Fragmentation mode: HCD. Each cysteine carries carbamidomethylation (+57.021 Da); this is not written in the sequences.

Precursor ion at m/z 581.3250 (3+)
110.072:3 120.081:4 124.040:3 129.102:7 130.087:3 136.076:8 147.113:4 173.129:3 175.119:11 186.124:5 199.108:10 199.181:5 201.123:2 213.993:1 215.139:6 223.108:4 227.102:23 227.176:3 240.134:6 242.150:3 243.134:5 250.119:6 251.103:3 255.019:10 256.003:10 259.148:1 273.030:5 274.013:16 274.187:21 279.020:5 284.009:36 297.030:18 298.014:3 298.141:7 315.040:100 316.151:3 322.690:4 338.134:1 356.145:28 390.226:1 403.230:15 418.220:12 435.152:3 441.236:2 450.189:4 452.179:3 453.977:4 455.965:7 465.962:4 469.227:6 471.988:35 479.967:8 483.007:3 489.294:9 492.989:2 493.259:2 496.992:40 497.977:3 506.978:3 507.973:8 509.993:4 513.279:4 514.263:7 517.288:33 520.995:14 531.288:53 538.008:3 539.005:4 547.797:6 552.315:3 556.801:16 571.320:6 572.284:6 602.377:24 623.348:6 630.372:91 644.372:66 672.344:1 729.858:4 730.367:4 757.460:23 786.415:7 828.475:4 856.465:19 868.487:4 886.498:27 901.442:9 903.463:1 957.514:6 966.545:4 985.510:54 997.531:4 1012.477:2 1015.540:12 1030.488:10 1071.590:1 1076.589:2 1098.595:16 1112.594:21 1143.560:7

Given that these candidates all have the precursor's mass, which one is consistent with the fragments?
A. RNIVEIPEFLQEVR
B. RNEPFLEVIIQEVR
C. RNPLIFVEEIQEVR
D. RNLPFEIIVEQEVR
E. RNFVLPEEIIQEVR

Option E: RNFVLPEEIIQEVR. The b and y ions that match come to 7 for A, 10 for B, 7 for C, 4 for D and 19 for E.

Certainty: 99%
Ions assigned: 175.12 (y1); 274.19 (y2); 403.23 (y3); 531.29 (y4); 644.37 (y5); 322.69 (y5^2+); 757.46 (y6); 886.50 (y7); 1015.54 (y8); 1112.59 (y9); 556.80 (y9^2+); 418.22 (b3); 517.29 (b4); 259.15 (b4^2+); 630.37 (b5); 856.47 (b7); 985.51 (b8); 493.26 (b8^2+); 1098.60 (b9); 513.28 (y4-H2O); 514.26 (y4-NH3); 868.49 (y7-H2O); 997.53 (y8-H2O); 547.80 (y9-H2O^2+); 390.23 (a3); 489.29 (a4); 602.38 (a5); 828.48 (a7); 957.51 (a8); 199.11 (int. PE-CO); 199.18 (int. II-CO); 215.14 (int. EI-CO); 227.10 (int. PE); 227.18 (int. II); 242.15 (int. IQ); 243.13 (int. EI); 338.13 (int. PEE-H2O); 356.15 (int. PEE); 469.23 (int. LPEE); 120.08 (imm. F)